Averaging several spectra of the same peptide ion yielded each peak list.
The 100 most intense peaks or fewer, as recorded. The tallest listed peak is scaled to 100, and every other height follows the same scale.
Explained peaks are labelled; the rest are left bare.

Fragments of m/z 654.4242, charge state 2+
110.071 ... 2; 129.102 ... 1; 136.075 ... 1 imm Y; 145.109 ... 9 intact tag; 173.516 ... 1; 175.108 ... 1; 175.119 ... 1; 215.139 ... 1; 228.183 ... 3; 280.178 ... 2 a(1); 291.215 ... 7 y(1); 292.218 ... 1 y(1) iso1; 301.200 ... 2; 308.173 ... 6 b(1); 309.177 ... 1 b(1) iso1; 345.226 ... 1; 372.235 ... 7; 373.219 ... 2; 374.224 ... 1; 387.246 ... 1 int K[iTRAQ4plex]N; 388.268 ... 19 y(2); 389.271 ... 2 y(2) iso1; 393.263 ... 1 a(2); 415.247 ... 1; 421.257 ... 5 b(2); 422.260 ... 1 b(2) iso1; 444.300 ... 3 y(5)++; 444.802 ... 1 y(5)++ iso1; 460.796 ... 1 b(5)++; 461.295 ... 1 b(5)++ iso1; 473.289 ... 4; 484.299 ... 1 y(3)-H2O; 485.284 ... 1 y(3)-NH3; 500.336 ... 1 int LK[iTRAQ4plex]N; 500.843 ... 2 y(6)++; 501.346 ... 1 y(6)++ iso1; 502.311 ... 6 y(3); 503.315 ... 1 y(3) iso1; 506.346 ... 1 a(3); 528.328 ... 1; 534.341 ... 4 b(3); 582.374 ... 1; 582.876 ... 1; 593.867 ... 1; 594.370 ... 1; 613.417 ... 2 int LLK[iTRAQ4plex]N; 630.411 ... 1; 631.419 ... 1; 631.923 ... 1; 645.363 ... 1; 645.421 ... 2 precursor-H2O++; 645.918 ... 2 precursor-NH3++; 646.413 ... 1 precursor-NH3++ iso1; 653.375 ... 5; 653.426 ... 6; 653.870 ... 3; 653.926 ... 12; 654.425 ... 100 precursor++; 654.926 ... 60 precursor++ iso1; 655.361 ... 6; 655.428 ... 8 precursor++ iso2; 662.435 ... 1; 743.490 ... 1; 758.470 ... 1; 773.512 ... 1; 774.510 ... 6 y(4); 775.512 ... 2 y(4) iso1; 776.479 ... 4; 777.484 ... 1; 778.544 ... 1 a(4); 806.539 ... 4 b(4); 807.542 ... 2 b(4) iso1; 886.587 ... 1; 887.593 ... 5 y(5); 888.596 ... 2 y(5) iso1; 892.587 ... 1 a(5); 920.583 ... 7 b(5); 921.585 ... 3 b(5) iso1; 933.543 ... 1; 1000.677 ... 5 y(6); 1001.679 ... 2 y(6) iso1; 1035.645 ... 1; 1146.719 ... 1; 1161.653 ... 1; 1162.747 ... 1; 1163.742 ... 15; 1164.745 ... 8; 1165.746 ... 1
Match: [iTRAQ4plex]-YLLK[iTRAQ4plex]NPK[iTRAQ4plex] (99%)
Chemical formula: C54[13C]9H106N13[15N]3O13 | Theoretical neutral mass: 1306.8338 Da | Explained intensity: 74%

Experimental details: Taxonomy: Plasmodium falciparum. The spectra were recorded with HCD fragmentation.